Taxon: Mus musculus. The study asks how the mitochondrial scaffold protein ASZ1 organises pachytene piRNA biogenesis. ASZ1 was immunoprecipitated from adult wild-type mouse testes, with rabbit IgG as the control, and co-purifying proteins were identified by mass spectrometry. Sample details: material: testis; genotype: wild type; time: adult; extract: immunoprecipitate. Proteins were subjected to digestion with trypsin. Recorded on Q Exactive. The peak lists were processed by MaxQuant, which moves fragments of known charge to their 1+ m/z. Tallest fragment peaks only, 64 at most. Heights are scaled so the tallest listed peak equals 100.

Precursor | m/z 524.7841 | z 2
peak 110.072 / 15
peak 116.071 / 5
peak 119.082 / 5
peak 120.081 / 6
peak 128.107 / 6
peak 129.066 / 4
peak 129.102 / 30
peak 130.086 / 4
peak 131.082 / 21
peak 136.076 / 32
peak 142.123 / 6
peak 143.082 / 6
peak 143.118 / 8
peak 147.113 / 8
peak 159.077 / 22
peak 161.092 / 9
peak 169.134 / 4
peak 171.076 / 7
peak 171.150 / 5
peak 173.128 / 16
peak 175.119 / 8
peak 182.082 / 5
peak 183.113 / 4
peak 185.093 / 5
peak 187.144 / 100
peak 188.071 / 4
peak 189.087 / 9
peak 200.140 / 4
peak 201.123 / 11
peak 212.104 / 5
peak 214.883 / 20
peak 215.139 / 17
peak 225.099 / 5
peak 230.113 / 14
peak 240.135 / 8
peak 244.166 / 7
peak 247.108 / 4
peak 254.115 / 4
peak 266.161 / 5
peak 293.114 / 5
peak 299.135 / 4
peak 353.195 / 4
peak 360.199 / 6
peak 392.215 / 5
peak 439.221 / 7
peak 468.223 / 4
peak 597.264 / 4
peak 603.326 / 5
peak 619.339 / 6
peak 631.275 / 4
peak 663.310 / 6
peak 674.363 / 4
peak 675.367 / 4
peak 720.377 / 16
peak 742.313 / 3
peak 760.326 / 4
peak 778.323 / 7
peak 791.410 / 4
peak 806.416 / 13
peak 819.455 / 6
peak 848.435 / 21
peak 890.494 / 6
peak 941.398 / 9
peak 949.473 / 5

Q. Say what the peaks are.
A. y9 848.435, y7 720.377, a2 173.128, b2 201.123, b3-H2O 240.135, y1 175.119, immonium F 120.081, y3 360.199, y10 949.473, b2-H2O 183.113, y8 791.410

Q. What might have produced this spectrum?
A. VTGAGGFVGQR
Confidence in the match: 0.90

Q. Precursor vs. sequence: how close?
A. m/z calculated: 524.7803. Resulting error: +7.2 ppm.